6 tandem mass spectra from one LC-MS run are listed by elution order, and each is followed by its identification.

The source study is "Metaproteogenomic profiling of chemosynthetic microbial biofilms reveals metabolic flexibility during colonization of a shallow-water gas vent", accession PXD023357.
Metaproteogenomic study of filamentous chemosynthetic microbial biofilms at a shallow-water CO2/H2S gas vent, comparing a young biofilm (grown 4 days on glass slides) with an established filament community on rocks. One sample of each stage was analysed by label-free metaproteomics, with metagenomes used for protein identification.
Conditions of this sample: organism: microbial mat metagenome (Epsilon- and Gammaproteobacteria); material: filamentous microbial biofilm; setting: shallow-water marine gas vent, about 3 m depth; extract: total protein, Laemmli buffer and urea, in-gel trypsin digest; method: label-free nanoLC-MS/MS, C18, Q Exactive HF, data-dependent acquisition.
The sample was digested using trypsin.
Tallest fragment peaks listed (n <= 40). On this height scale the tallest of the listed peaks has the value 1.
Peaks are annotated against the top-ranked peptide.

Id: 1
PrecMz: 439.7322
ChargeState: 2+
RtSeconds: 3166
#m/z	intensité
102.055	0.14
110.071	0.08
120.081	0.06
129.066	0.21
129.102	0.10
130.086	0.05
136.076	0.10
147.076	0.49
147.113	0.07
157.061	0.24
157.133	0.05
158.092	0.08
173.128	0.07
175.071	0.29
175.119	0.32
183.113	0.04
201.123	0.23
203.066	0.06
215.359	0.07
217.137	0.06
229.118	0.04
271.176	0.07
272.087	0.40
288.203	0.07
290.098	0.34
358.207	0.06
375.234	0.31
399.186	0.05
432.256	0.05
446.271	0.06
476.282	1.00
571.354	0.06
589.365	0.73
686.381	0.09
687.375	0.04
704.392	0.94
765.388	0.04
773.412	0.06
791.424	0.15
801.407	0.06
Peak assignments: 175.119 y(1) +R; 288.203 y(2) +L; 375.234 y(3) +S; 476.282 y(4) +T; 589.365 y(5) +L; 704.392 y(6) +D; 791.424 y(7) +S; 175.071 b(2) +SS; 290.098 b(3) +D; 158.092 y(1)-NH3; 271.176 y(2)-NH3; 358.207 y(3)-NH3; 571.354 y(5)-H2O; 686.381 y(6)-H2O; 773.412 y(7)-H2O; 157.061 b(2)-H2O; 272.087 b(3)-H2O; 147.076 a(2); 173.128 int. SL-CO; 183.113 int. SL-H2O; 201.123 int. SL; 203.066 int. SD; 229.118 int. DL
ID: SSDLTSLR
Est. probability: 0.99
Formula: C35H63N11O15; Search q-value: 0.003; Residues whose order the peaks leave open: none

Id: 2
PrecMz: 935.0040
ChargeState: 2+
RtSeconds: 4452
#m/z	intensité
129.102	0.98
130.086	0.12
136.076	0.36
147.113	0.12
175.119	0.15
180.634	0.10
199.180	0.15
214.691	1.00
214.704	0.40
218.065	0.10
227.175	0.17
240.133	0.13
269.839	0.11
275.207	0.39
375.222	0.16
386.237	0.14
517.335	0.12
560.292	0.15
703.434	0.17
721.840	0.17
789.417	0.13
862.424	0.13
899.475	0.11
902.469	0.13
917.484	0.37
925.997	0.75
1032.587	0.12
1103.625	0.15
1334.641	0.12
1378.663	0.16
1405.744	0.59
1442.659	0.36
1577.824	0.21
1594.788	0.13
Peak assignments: 147.113 y(1) +K; 275.207 y(2) +K; 517.335 y(4) +IE; 703.434 y(6) +SV; 1032.587 y(9) +TLD; 1103.625 y(10) +A; 1405.744 y(14); 1577.824 y(16) +TA; 789.417 y(16)^2+; 1594.788 b(16); 129.102 y(1)-H2O; 130.086 y(1)-NH3; 386.237 y(3)-H2O; 1334.641 b(14)-H2O; 925.997 prec-H2O^2+; 136.076 immonium Y
ID: KYTASGGTATLDSVIEKK
Est. probability: 0.90
Formula: C81H137N21O29; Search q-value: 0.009; Residues whose order the peaks leave open: K1-Y2, T3-A4, S5-T8, T10-D12, S13-V14, I15-E16

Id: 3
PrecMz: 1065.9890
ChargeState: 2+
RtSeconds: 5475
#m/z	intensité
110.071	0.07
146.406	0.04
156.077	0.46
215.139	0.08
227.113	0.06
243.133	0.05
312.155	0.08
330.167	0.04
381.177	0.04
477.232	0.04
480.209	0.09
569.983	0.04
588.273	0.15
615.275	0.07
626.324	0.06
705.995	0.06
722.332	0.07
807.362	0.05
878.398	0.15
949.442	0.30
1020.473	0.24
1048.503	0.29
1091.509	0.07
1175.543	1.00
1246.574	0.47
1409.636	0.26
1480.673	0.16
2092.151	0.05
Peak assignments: 156.077 y(1) +H; 227.113 y(2) +A; 626.324 y(7); 949.442 y(10) +GHE; 1175.543 y(12) +PE; 588.273 y(12)^2+; 1246.574 y(13) +A; 1409.636 y(14) +Y; 1480.673 y(15) +A; 243.133 b(2) +EI; 330.167 b(3) +S; 722.332 b(7); 312.155 b(3)-H2O; 215.139 a(2); 110.071 immonium H
ID: EISSSFAYAPEGHESGLAAAH
Est. probability: 0.99
Formula: C93H135N25O33; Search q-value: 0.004; Residues whose order the peaks leave open: E1-I2, S4-F6, P10-E11, G12-E14, S15-A19

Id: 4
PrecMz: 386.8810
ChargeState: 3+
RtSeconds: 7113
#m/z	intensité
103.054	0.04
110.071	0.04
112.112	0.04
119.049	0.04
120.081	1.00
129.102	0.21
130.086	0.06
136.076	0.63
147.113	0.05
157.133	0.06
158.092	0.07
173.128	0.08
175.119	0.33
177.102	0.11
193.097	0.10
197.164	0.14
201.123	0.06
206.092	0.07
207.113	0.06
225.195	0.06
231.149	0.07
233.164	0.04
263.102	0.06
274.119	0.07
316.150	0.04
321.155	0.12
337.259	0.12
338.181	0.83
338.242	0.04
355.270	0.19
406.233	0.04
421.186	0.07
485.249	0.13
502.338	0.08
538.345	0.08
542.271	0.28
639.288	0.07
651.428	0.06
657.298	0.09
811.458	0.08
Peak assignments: 175.119 y(1) +R; 338.181 y(2) +Y; 485.249 y(3) +F; 542.271 y(4) +G; 657.298 y(5) +D; 355.270 b(3) +KLL; 502.338 b(4) +F; 158.092 y(1)-NH3; 321.155 y(2)-NH3; 639.288 y(5)-H2O; 337.259 b(3)-H2O; 338.242 b(3)-NH3; 263.102 int. FD; 120.081 immonium F; 136.076 immonium Y
ID: KLLFDGFYR
Est. probability: 0.99
Formula: C57H83N13O13; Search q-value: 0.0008; Residues whose order the peaks leave open: K1-L3

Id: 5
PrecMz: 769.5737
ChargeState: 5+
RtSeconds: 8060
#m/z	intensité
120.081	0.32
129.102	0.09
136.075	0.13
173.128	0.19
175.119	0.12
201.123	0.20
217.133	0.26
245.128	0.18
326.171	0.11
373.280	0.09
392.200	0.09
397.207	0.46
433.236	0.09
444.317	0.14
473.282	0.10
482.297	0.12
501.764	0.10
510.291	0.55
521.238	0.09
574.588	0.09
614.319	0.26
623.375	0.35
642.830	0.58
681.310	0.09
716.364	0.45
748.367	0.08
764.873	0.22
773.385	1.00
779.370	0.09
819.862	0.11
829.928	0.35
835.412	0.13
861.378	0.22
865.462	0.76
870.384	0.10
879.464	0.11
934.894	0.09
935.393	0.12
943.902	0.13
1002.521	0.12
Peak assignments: 175.119 y(1) +R; 473.282 y(4) +GQL; 865.462 y(8); 433.236 y(8)^2+; 1002.521 y(9) +H; 501.764 y(9)^2+; 614.319 y(11)^2+ +PQ; 642.830 y(12)^2+ +G; 716.364 y(13)^2+ +F; 773.385 y(14)^2+ +N; 829.928 y(15)^2+ +I; 879.464 y(16)^2+ +V; 201.123 b(2) +LS; 764.873 y(14)-NH3^2+; 173.128 a(2); 217.133 int. PF-CO; 245.128 int. PF; 521.238 int. PFFE; 748.367 int. PFFENL; 120.081 immonium F
ID: LSPFFENLNFERDDNTM[Oxidation]VINFGPQHPSAHGQLR
Est. probability: 0.90
Formula: C170H251N49O52S; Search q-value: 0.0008; Residues whose order the peaks leave open: L1-S2, P3-M17, P23-Q24, P26-H29, G30-L32

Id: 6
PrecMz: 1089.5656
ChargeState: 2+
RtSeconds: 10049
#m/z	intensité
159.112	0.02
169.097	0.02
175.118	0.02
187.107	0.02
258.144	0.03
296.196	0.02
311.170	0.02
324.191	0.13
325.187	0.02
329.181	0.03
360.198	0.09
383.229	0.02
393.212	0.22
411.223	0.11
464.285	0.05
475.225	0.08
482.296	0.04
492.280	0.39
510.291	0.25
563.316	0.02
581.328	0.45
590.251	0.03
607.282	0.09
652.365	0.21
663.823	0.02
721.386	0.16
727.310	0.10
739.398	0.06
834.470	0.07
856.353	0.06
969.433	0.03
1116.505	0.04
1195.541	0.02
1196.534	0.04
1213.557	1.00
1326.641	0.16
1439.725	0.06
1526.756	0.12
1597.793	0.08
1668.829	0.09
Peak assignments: 175.118 y(1) +R; 360.198 y(3) +AN; 475.225 y(4) +D; 590.251 y(5) +D; 727.310 y(6) +H; 856.353 y(7) +E; 969.433 y(8) +L; 1116.505 y(9) +F; 1213.557 y(10) +P; 607.282 y(10)^2+; 1326.641 y(11) +I; 663.823 y(11)^2+; 1439.725 y(12) +L; 1526.756 y(13) +S; 1597.793 y(14) +A; 1668.829 y(15) +A; 324.191 b(3) +[Gln->pyro-Glu]-QIV; 411.223 b(4) +S; 510.291 b(5) +V; 581.328 b(6) +A; 652.365 b(7) +A; 739.398 b(8) +S; 1195.541 y(10)-H2O; 1196.534 y(10)-NH3; 393.212 b(4)-H2O; 492.280 b(5)-H2O; 563.316 b(6)-H2O; 721.386 b(8)-H2O; 834.470 b(9)-H2O; 296.196 a(3); 383.229 a(4); 482.296 a(5); 159.112 int. VS-CO; 169.097 int. VS-H2O; 187.107 int. VS; 258.144 int. SVA; 329.181 int. SVAA
ID: [Gln->pyro-Glu]-QIVSVAASLIPFLEHDDANR
Est. probability: 0.99
Formula: C97H152N26O31; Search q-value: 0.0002; Residues whose order the peaks leave open: Q1-V3, A18-N19